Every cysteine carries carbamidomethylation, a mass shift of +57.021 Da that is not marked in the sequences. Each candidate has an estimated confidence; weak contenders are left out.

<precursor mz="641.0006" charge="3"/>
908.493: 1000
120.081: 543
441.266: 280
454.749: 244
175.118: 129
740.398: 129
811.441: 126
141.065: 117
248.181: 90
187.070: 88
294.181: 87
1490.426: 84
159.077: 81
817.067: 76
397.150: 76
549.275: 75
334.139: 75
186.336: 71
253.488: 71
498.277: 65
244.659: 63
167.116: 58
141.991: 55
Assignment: ADFINTHTIPAIEGFFK
Match probability: 90%
Competing matches: n/a
PTMs: none | Elemental formula: C91H133N21O25 | Calculated monoisotopic mass: 1919.9781 Da | Matched intensity: 66% | Bond coverage: 7 of 16 | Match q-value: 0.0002 | Protein match: Serine/threonine-protein kinase TOR (LOC113507623, A0A7E5WZH8) | Location: 1764-1780 | Organism: Trichoplusia ni
Fragment assignments: imm F at 120.081, a2 at 159.077, b2 at 187.070, y2 at 294.181, b3 at 334.139, y8(2+) at 454.749, y4 at 498.277, y6 at 740.398, y7 at 811.441, y8 at 908.493

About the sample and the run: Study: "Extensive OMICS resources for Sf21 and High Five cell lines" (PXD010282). Species listed for the study: Spodoptera frugiperda and Trichoplusia ni. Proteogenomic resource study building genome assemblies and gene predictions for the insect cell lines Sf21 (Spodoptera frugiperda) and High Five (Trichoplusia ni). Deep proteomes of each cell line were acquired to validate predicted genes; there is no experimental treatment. Recorded for this sample: strain: High Five; material: cells; extract: tryptic peptides, high pH reversed-phase prefractionated; method: MaxQuant Andromeda peak list, HCD FTMS. Protease: trypsin. These are deconvoluted peaks, so an ion of higher charge, the precursor included, can appear at its 1+ m/z.